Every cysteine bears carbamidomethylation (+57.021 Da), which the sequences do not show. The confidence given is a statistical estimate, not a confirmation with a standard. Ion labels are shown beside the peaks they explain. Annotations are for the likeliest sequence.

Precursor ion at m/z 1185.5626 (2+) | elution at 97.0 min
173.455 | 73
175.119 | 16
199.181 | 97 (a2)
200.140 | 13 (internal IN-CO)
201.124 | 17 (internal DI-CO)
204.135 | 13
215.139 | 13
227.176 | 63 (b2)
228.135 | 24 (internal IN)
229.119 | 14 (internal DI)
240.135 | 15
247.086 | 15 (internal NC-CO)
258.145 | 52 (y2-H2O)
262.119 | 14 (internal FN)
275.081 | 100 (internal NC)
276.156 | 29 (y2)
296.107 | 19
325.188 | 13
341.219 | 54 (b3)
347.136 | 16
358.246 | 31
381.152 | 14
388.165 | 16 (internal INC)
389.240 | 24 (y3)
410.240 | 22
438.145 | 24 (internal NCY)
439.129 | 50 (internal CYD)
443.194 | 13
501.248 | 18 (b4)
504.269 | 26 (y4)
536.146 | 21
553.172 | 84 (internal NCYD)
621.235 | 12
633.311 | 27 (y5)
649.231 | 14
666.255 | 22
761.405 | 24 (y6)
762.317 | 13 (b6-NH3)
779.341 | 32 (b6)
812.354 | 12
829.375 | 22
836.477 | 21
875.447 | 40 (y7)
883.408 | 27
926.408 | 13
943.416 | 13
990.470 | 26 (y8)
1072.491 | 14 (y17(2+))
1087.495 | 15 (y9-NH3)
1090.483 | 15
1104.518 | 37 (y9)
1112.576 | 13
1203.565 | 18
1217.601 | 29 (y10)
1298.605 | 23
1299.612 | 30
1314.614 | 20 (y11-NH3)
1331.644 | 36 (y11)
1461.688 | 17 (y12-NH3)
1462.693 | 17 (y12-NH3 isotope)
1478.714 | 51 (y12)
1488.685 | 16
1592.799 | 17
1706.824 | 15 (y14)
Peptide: LINCYDIFNLNDNKEDIEK, very likely
Mass error: -4.3 ppm | Explained intensity: 67% | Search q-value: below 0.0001 | Neutral mass: 2369.111 Da

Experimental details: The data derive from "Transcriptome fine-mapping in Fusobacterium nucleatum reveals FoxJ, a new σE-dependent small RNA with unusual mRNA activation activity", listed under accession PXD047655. The origin of the sample is Fusobacterium nucleatum subsp. nucleatum ATCC 23726. Sample details: strain: ATCC 23726; material: cells; genome: NZ_CP028109.1. Protein digestion was performed with trypsin. Instrument: Orbitrap Fusion (fragmentation by HCD).